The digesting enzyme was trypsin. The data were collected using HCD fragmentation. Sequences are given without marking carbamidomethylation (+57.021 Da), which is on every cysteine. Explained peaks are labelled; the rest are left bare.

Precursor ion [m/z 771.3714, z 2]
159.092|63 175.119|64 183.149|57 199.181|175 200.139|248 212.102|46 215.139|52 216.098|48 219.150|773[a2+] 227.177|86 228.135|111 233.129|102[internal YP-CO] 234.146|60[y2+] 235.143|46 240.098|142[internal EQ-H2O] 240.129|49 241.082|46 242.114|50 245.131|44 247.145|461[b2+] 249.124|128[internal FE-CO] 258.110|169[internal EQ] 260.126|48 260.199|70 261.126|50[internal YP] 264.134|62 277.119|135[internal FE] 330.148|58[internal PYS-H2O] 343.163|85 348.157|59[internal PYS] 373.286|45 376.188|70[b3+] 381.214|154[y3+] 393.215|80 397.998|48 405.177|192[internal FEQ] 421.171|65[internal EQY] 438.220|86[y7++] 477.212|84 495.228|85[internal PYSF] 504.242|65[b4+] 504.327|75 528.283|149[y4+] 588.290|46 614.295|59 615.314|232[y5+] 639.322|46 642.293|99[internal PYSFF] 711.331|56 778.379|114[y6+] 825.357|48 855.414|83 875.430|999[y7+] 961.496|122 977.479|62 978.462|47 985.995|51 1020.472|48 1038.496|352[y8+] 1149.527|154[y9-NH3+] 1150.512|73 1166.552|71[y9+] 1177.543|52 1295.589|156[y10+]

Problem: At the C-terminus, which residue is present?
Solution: Residue: lysine (K).

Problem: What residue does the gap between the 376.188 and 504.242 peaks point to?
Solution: Spacing 128.054 -> glutamine (Q), residue mass 128.059.

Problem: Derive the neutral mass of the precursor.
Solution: Multiplying (m/z − 1.00728) by 2 gives a neutral mass of 1540.728 Da.

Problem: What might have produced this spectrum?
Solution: VFEQYPYSFFSK
Est. probability: 0.99